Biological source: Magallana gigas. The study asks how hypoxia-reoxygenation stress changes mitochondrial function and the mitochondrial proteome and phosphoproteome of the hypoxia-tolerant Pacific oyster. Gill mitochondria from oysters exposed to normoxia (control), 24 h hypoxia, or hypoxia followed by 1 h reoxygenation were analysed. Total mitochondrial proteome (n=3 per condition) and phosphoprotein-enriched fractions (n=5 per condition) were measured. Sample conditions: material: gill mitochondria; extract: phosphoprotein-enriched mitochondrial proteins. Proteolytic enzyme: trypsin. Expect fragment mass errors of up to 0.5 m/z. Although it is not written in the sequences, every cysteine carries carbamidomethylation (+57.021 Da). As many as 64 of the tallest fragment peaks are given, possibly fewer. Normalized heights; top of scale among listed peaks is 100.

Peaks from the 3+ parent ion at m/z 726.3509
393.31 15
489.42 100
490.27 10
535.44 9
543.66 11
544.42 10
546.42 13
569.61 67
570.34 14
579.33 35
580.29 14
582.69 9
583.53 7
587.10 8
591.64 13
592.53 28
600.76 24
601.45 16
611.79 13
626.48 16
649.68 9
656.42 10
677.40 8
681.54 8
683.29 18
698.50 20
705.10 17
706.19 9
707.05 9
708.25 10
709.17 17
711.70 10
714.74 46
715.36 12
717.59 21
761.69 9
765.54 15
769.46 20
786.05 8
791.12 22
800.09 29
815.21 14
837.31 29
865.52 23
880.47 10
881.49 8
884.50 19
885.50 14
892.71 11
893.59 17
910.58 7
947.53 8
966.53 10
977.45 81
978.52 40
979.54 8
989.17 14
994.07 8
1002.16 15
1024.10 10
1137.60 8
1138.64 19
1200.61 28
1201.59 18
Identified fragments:
y3 +FAR	393.31
y4 +W	579.33
y5 +W	765.54
y6 +D	880.47
y7 +P	977.45
y7++	489.42
y8++ +N	546.42
y11++ +DDS	705.10
y12++ +L	761.69
b6	656.42
b7 +L	769.46
b8 +D	884.50
b11 +DSN	1200.61
b11++	600.76
b12++ +P	649.68
b13++ +D	707.05
b14++ +W	800.09
b16++ +WF	966.53
b17++ +A	1002.16
y16-H2O++	994.07
y4 isotope	580.29
y7 isotope	978.52
b11 isotope	1201.59
Peptide: GDRLTLLDDSNPDWWFAR 0.99
Mods: none; Formula: C98H141N27O30; Theoretical neutral mass: 2176.0338 Da; Explained intensity: 46%; Backbone bonds with an ion: 11 of 17; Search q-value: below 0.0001; Observed mass: 2176.031 Da; Order not shown by the fragments: G1-L6, D9-S10